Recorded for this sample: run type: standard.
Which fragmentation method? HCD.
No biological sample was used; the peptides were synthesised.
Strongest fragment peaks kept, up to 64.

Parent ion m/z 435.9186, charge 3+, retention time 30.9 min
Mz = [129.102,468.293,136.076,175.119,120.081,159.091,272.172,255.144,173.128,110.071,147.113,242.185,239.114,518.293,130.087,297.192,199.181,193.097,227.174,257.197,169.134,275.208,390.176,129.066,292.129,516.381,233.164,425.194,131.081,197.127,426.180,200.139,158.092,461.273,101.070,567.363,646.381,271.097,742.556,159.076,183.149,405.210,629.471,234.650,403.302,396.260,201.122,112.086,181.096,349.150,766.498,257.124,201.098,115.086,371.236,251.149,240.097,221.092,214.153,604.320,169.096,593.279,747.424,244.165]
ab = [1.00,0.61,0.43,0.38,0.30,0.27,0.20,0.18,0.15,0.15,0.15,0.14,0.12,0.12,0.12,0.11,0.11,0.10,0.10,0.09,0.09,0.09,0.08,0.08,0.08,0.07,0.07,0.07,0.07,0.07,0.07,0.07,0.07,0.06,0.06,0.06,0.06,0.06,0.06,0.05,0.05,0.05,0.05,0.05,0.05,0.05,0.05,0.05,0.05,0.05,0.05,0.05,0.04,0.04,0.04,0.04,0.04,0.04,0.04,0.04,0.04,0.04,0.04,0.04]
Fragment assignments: 175.119 y(1), 272.172 y(2), 371.236 y(3), 468.293 y(4), 234.650 y(4) 2+, 567.363 y(5), 766.498 y(7), 257.124 b(2), 158.092 y(1)-NH3, 255.144 y(2)-NH3, 239.114 b(2)-H2O, 240.097 b(2)-NH3, 425.194 b(3)-H2O, 426.180 b(3)-NH3, 593.279 b(5)-H2O, 101.070 a(1), 297.192 PAK internal, 396.260 PAKV internal, 112.086 imm(R-NH3), 159.091 imm(W)
Top hit: QQWPAKVPVPR 99%
Elemental formula: C61H96N18O14
Cleavages seen: 7 of 10
Measured neutral mass: 1304.734 Da